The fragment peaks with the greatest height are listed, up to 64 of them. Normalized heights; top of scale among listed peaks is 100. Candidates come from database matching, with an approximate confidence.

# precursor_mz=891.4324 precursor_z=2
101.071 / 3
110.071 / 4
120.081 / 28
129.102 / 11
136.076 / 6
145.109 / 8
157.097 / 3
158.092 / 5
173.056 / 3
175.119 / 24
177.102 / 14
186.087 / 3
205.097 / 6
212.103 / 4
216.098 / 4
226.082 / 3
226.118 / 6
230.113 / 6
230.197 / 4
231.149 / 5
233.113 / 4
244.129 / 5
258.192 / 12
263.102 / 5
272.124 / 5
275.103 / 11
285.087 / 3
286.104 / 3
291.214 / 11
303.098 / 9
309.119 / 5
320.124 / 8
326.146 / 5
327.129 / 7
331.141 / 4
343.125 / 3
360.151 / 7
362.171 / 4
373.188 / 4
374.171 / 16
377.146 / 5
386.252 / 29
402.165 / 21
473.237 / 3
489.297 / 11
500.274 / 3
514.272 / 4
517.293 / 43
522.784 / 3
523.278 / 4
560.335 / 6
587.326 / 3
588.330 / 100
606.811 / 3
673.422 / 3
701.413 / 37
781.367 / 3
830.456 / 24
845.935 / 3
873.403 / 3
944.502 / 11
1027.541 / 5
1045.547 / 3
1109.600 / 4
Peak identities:
* 233.113 = y2 +VD
* 258.192 = b1 +[iTRAQ4plex]-L
* 386.252 = b2 +Q
* 517.293 = b3 +M
* 588.330 = b4 +A
* 701.413 = b5 +I
* 830.456 = b6 +E
* 944.502 = b7 +N
* 1045.547 = b8 +T
* 272.124 = y3-H2O
* 1027.541 = b8-H2O
* 230.197 = a1
* 489.297 = a3
* 560.335 = a4
* 673.422 = a5
* 129.102 = internal-GV-CO
* 157.097 = internal-GV
* 158.092 = internal-QG-CO
* 173.056 = internal-DG
* 177.102 = internal-GF-CO
* 186.087 = internal-QG
* 205.097 = internal-GF
* 212.103 = internal-TQ-H2O
* 216.098 = internal-NT
* 230.113 = internal-TQ
* 263.102 = internal-FD
* 320.124 = internal-GFD
* 331.141 = internal-QMA
* 377.146 = internal-GFDG
* 101.071 = immonium Q
* 120.081 = immonium F
* 145.109 = intact tag
Candidates:
  [iTRAQ4plex]-LQMAIENTQGFDGVD [secure, 99%]
Modifications: an iTRAQ 4-plex tag on the N-terminus; Calculated mass: 1780.8423 Da; Share of listed intensity explained: 68%; Backbone bonds with an ion: 9 of 14; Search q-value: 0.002; Neutral mass: 1780.850 Da; Order not shown by the fragments: Q9-G13, V14-D15

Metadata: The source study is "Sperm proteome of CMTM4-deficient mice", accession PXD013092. The sample analysed here came from Mus musculus. Sample conditions: material: sperm; itraq mix: Cmtm4 knockout and wild type. Proteolysis was carried out with trypsin. The measurements were made on Q Exactive.